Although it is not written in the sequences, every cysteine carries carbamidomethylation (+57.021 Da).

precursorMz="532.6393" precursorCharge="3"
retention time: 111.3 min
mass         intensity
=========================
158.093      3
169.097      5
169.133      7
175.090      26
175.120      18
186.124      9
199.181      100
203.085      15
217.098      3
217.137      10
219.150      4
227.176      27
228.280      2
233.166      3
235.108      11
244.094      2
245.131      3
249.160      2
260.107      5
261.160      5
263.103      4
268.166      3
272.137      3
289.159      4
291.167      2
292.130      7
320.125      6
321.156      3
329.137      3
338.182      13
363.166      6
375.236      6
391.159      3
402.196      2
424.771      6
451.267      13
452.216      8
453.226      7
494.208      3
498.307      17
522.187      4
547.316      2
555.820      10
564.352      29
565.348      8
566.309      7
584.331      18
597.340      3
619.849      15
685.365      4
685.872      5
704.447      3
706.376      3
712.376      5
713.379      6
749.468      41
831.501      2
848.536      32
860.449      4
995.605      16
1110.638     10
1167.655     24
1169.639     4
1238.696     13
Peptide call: no confident match

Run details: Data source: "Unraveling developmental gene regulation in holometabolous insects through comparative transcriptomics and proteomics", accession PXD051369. The specimen is from Bombyx mori. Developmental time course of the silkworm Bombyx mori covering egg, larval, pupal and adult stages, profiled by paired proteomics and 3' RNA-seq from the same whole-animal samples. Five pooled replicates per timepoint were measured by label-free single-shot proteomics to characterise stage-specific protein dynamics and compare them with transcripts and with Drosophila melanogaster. Experimental condition: material: whole animal; time: egg, freshly laid (white); stage: egg. Proteolysis: trypsin. The instrument was Orbitrap Exploris 480, and the fragmentation method was HCD.